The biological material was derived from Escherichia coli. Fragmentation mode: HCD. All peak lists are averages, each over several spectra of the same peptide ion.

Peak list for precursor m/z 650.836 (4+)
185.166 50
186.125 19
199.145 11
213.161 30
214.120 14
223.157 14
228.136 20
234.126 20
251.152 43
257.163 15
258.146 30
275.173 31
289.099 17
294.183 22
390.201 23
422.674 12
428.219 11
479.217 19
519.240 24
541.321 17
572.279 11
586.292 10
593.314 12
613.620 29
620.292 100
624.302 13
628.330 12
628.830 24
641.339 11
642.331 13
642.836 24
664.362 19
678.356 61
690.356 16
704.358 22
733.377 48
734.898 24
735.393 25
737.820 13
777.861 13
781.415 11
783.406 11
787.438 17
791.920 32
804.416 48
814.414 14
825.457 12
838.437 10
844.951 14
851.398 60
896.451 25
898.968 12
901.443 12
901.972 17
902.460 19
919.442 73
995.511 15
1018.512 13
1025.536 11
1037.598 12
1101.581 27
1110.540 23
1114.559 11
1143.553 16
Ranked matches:
1. LVYEHTAKGDVAALNVDALTEDQK (0.99)
Modified residues: none
Theoretical neutral mass: 2599.3130 Da
Residues whose order the peaks leave open: L1-V2, Y3-H5, T6-A7, K8-D10, V11-A12, Q23-K24
Fragment assignments: y2 275.173 | y3 390.201 | y4 519.240 | y5 620.292 | y6 733.377 | y7 804.416 | y8 919.442 | y9 1018.512 | b2 213.161 | b5 642.331 | b7 814.414 | b10 1114.559 | b12++ 642.836 | b13++ 678.356 | b14++ 734.898 | b15++ 791.920 | b17++ 898.968 | y2-H2O 257.163 | y2-NH3 258.146 | b15-NH3++ 783.406 | a2 185.166 | int(KG) 186.125 | int(NV) 214.120 | int(LN) 228.136 | b14++ 13C 735.393